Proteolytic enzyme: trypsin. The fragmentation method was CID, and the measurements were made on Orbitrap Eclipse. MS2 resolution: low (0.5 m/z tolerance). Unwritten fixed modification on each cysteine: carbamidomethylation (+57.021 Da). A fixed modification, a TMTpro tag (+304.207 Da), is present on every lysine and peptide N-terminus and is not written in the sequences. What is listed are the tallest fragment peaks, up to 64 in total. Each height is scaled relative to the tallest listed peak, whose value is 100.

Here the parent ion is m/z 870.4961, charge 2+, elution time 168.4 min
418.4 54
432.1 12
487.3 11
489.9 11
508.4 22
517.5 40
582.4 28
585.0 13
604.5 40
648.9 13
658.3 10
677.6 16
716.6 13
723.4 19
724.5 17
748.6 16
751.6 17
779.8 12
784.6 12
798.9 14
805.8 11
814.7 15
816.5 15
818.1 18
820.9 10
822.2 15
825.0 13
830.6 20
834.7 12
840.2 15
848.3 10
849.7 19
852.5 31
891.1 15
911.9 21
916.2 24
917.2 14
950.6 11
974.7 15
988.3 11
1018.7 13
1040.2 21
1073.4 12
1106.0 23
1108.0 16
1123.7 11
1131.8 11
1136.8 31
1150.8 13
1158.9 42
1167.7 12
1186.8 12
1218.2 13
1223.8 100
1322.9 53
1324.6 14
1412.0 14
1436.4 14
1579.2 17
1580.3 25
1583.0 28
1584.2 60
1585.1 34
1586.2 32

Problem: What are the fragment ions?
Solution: 582.4 [y4], 1136.8 [y9], 1223.8 [y10 +S], 1322.9 [y11 +V], 418.4 [b1 +L], 517.5 [b2 +V], 604.5 [b3 +S], 814.7 [b5 +PL], 974.7 [b6 +C], 1158.9 [b8 +LA], 748.6 [y6-H2O]

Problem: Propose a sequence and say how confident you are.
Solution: LVSPLCLAPYFR
Confidence: confident, 98%
Other candidates: -

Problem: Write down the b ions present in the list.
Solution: b1, b2, b3, b5, b6 and b8.

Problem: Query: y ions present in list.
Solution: y4, y9, y10 and y11.